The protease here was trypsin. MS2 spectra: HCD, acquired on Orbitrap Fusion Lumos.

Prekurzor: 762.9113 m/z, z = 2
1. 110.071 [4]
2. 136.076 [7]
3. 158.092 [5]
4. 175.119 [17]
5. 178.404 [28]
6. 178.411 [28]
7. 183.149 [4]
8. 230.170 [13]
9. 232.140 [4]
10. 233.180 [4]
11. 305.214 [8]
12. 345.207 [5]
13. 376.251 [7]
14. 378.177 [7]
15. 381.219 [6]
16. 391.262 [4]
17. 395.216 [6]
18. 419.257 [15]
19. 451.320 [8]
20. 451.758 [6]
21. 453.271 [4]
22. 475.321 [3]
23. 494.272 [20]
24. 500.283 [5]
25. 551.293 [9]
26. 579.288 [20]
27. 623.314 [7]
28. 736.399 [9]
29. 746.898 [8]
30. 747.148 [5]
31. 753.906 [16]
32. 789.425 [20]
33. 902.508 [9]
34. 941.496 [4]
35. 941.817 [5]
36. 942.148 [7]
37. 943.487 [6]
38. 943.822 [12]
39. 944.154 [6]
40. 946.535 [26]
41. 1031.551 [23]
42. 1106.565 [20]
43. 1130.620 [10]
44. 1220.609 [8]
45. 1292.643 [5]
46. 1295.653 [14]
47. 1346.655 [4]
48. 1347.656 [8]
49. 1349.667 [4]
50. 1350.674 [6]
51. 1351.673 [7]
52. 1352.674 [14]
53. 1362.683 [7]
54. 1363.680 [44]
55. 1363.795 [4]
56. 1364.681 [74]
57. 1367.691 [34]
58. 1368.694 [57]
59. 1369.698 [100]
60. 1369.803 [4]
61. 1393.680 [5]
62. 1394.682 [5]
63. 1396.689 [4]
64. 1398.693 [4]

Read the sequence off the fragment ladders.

The precursor appears at m/z 762.9113 with charge 2+; its neutral mass is 1523.808 Da.

y series (read from the C-terminus; start 19.018, water plus a proton):
y1 175.119: +156.101 = R
y2 232.140: +57.021 = G
y4 494.272: +262.132 = a gap (could be V + Y, in either order)
y5 623.314: +129.042 = E
y6 736.399: +113.085 = L/I
y8 946.535: +210.136 = a gap (could be L/I + P, in either order)
y9 1106.565: +160.030 = C(+57.02)
End of the y ladder to MH+: 418.25 = N with the terminal +304.21

The b-ion series, read from the N-terminus, with a start of 1.007 (one proton):
b1 419.257: +418.250 = N with the terminal +304.21
b2 579.288: +160.031 = C(+57.02)
b4 789.425: +210.137 = a gap (could be L/I + P, in either order)
b5 902.508: +113.083 = L/I
b6 1031.551: +129.043 = E
b7 1130.620: +99.069 = V
Beyond the last b ion, up to the whole peptide (MH+, less water): 376.18 = a gap that this step does not resolve

Given the precursor mass, the b ion at 1130.620 and the y ion at 232.140 break bonds that are 163.06 apart: Y

So far the sequence reads [+304.2071]-NC[+57.0215][gap 210.137]LEVYGR, with masses in place of the unread parts. L is written for L/I.

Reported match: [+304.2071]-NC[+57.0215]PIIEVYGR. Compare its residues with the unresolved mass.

Gap 210.137 -> PI (210.137)
Peptide mass: 1523.809 Da (calculated).

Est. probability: 99%
Fragment annotation:
y(8)	946.535
b(6)	1031.551
y(9)	1106.565
y(4)	494.272
b(4)	789.425
b(2)	579.288
y(1)	175.119
p-H2O^2	753.906
b(1)	419.257
b(7)	1130.620
a(2)	551.293
b(5)	902.508
y(6)	736.399
intact tag	305.214
Imm-Y	136.076
y(3)-NH3	378.177
y(5)	623.314
y(1)-NH3	158.092
y(2)	232.140
internal PIIE	453.271
a(1)	391.262